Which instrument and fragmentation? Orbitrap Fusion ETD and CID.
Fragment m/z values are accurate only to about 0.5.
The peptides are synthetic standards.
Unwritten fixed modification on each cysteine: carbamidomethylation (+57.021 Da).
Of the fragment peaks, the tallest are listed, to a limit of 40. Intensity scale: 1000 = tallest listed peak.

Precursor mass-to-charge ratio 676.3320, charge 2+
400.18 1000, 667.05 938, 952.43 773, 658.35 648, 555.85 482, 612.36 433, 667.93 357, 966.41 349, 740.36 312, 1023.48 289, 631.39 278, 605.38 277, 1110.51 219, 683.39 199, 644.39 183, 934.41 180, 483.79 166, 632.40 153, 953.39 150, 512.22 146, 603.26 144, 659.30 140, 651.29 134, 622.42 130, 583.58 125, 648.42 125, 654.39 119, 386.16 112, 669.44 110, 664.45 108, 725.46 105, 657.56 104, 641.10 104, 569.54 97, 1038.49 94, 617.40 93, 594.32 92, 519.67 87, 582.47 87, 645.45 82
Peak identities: 386.16 -> b5+ | 400.18 -> y3+ | 483.79 -> y9++ | 512.22 -> y4-NH3+ or y10++ | 555.85 -> y11++ | 594.32 -> b7-H2O+ | 603.26 -> b13++ | 605.38 -> y12++ | 612.36 -> b7+ | 641.10 -> y13++ | 651.29 -> b8-H2O+ | 667.05 -> precursor-H2O++ | 669.44 -> b8+ | 683.39 -> y6+ | 740.36 -> y7+ | 934.41 -> b11-H2O+ | 952.43 -> b11+ | 953.39 -> b11+ isotope | 966.41 -> y9+ | 1023.48 -> y10+ | 1110.51 -> y11+
Hits:
- AAVSGPEGPGEPRQ (confidence 99%)
PTMs: none | Calculated mass: 1350.6528 Da | Precursor error: -2.5 ppm | Bonds covered: 9 of 13 | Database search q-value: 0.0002 | Order not shown by the fragments: P6-E7, P9-E11, P12-R13